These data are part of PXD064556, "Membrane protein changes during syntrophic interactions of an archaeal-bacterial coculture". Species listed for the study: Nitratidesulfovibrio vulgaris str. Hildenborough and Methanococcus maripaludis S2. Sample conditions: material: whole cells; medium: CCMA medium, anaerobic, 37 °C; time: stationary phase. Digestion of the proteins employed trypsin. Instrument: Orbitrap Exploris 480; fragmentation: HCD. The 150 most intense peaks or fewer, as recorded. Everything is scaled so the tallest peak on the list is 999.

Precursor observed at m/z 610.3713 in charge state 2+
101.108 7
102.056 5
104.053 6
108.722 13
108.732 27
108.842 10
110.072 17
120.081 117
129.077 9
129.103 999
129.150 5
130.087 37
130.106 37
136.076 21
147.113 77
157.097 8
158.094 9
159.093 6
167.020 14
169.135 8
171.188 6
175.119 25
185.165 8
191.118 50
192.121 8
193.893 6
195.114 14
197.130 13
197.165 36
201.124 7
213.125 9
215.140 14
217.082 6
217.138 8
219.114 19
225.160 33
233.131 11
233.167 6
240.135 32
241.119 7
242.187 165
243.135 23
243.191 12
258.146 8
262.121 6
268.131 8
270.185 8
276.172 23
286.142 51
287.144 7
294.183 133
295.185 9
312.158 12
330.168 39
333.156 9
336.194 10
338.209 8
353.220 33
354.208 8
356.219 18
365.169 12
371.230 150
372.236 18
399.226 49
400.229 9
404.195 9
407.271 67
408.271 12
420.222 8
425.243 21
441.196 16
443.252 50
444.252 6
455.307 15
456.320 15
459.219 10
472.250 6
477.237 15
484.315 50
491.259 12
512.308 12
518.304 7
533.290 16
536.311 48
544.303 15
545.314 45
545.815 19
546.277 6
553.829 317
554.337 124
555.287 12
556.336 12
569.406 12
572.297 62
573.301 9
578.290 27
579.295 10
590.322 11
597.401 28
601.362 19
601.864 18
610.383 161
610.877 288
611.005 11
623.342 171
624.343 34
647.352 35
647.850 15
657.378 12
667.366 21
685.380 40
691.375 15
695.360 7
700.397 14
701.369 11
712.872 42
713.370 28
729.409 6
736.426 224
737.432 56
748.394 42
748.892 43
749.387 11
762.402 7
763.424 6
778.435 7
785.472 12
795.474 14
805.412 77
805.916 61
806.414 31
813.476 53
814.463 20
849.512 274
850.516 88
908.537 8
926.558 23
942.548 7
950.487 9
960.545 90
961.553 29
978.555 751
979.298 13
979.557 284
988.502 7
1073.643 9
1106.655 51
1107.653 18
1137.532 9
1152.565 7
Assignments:
* 147.113 = y1 +K
* 294.183 = y2 +F
* 407.271 = y3 +I
* 536.311 = y4 +E
* 623.342 = y5 +S
* 736.426 = y6 +L
* 849.512 = y7 +L
* 978.555 = y8 +E
* 1106.655 = y9 +K
* 553.829 = y9^2+
* 242.187 = b2 +LK
* 371.230 = b3 +E
* 484.315 = b4 +L
* 597.401 = b5 +L
* 813.476 = b7 +SE
* 926.558 = b8 +I
* 129.103 = y1-18
* 130.087 = y1-17
* 276.172 = y2-18
* 518.304 = y4-18
* 960.545 = y8-18
* 545.314 = y9-17^2+
* 225.160 = b2-17
* 353.220 = b3-18
* 354.208 = b3-17
* 456.320 = a4
* 569.406 = a5
* 601.362 = p-18^2+
* 201.124 = int. LS
* 215.140 = int. EL-28
* 217.082 = int. SE
* 240.135 = int. KE-18
* 243.135 = int. EL
* 258.146 = int. KE
* 312.158 = int. LSE-18
* 330.168 = int. LSE
* 338.209 = int. ELL-18
* 356.219 = int. ELL
* 443.252 = int. ELLS
* 477.237 = int. SEIF
* 101.108 = imm. K
* 102.056 = imm. E
* 120.081 = imm. F
* 130.106 = y1-18 13C
* 243.191 = b2 13C
* 295.185 = y2 13C
* 372.236 = b3 13C
* 408.271 = y3 13C
* 444.252 = int. ELLS 13C
* 545.815 = y9-17^2+ 13C
* 601.864 = p-18^2+ 13C
* 624.343 = y5 13C
* 737.432 = y6 13C
* 850.516 = y7 13C
* 961.553 = y8-18 13C
* 979.557 = y8 13C
* 1107.653 = y9 13C
Top hit: LKELLSEIFK
Confidence: firm
Modified residues: none
Chemical formula: C58H98N12O16
Error: +4.6 ppm
Explained intensity: 70%
From protein: tRNA-splicing ligase RtcB (rtcB, Q6LXF9)
Location: 116-125
Protein's organism: Methanococcus maripaludis
Precursor neutral mass: 1218.728 Da